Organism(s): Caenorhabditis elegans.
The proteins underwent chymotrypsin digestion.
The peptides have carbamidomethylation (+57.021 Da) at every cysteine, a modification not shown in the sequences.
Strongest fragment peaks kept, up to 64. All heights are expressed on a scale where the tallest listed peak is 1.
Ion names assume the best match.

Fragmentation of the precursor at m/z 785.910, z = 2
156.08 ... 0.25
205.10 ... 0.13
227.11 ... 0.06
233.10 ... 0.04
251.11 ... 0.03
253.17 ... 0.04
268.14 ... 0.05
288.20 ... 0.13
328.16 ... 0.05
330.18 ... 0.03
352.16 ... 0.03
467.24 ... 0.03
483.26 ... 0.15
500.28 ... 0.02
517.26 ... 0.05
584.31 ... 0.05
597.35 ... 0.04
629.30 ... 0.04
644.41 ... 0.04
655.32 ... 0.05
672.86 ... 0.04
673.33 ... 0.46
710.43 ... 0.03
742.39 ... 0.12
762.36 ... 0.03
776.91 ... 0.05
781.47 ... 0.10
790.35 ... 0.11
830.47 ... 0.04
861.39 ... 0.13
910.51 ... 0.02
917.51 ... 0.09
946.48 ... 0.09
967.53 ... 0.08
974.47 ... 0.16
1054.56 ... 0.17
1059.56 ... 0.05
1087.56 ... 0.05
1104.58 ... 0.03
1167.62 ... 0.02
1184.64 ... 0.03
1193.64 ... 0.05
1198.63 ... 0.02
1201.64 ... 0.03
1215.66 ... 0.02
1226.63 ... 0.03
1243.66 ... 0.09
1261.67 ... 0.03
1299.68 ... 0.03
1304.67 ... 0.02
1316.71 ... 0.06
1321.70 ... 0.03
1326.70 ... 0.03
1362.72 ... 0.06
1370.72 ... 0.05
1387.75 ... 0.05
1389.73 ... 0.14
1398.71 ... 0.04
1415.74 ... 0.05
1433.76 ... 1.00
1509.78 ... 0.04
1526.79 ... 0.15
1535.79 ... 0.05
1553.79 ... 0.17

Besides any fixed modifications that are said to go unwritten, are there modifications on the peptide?
No modifications to list.

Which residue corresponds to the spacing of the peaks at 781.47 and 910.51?
The gap comes to 129.04. The residue that fits is glutamate (E), residue mass 129.04.

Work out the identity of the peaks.
y1 +H at 156.08; y2 +A at 227.11; y3 +T at 328.16; y5 +IR at 597.35; y6 +I at 710.43; y7 +A at 781.47; y8 +E at 910.51; y9 +G at 967.53; y10 +S at 1054.56; b2 +TM at 233.10; b4 +QR at 517.26; b7 +SGE at 790.35; b8 +A at 861.39; b9 +I at 974.47; b10 +I at 1087.56; b11 +R at 1243.66; b12(2+) +T at 672.86; b13 +A at 1415.74; y4-NH3 at 467.24; y11-NH3 at 1193.64; y12-NH3 at 1321.70; b11-NH3 at 1226.63; b12-H2O at 1326.70; b13-NH3 at 1398.71; a2 at 205.10; a7 at 762.36; a9 at 946.48; a10 at 1059.56; a11 at 1215.66; a13 at 1387.75; prec-H2O(2+) at 776.91

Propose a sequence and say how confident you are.
TMQRSGEAIIRTAH
Confidence: secure

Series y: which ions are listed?
y1, y2, y3, y5, y6, y7, y8, y9 and y10.

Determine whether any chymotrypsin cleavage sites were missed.
The peptide contains none.

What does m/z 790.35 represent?
At m/z 790.35 the ion is b7, which denotes the first 7 residues (TMQRSGE), charge 1+.

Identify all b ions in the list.
b2, b4, b7, b8, b9, b10, b11, b12 and b13.